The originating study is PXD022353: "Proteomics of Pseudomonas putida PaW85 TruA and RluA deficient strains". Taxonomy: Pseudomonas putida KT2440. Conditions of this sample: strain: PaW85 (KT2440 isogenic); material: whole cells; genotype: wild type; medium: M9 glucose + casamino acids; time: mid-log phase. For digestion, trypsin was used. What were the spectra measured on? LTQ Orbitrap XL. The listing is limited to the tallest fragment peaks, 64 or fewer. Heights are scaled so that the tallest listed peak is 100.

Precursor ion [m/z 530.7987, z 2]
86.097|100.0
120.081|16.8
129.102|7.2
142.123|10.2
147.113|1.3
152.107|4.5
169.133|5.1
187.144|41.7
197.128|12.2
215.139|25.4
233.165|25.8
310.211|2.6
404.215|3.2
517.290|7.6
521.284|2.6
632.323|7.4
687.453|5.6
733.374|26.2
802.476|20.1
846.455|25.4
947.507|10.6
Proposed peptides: {"LTLTDIQEK": "70%", "LTLTDLQEK": "25%"}
Mass alone cannot separate the I and L versions.
Observed mass: 1059.583 Da
Assignments for the first candidate: Imm-L/I 86.10, y1-H2O 129.10, y1 147.11, a2 187.14, b2-H2O 197.13, b2 215.14, b3-H2O 310.21, y3 404.22, y5 632.32, y6 733.37, y7 846.46, y8 947.51